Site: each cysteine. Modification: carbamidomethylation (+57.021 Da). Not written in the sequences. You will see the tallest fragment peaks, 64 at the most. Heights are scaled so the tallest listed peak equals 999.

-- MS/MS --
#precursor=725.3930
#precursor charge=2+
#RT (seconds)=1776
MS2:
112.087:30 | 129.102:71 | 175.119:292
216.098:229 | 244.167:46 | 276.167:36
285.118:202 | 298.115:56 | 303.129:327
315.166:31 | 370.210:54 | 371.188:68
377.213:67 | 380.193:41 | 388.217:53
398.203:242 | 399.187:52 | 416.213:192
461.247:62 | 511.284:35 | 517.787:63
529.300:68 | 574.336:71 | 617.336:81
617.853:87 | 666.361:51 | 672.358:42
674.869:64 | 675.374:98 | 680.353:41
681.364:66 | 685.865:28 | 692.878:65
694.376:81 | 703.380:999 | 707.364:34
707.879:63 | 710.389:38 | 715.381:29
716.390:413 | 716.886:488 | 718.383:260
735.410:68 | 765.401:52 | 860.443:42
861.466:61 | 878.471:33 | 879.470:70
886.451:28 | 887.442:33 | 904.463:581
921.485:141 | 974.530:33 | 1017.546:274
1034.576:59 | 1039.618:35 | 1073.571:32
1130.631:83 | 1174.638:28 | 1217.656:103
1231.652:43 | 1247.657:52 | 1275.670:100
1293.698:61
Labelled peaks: 175.119 is y1 | 276.167 is y2 | 377.213 is y3 | 735.410 is y6 | 921.485 is y7 | 461.247 is y7 2+ | 1034.576 is y8 | 517.787 is y8 2+ | 574.336 is y9 2+ | 617.853 is y10 2+ | 674.869 is y11 2+ | 216.098 is b2 | 303.129 is b3 | 416.213 is b4 | 529.300 is b5 | 715.381 is b6 | 1073.571 is b9 | 1174.638 is b10 | 1275.670 is b11 | 617.336 is y5-NH3 | 718.383 is y6-NH3 | 904.463 is y7-NH3 | 1017.546 is y8-NH3 | 1130.631 is y9-NH3 | 1217.656 is y10-NH3 | 666.361 is y11-NH3 2+ | 285.118 is b3-H2O | 398.203 is b4-H2O | 399.187 is b4-NH3 | 511.284 is b5-H2O | 388.217 is a4 | 716.390 is precursor-H2O 2+ | 716.886 is precursor-NH3 2+ | 315.166 is internal NSL | 112.087 is immonium R-NH3 | 675.374 is y11 2+ isotope
Rank 1: TNSLIWTTRTTR 0.99
Mass error: -1.5 ppm; Matched intensity: 69%; Order not shown by the fragments: T7-R9

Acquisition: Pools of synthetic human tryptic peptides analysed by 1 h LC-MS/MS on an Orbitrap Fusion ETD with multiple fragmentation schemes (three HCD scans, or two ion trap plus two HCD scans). The sample: run type: standard. Ions fragmented via HCD. The sample consists of synthetic peptides.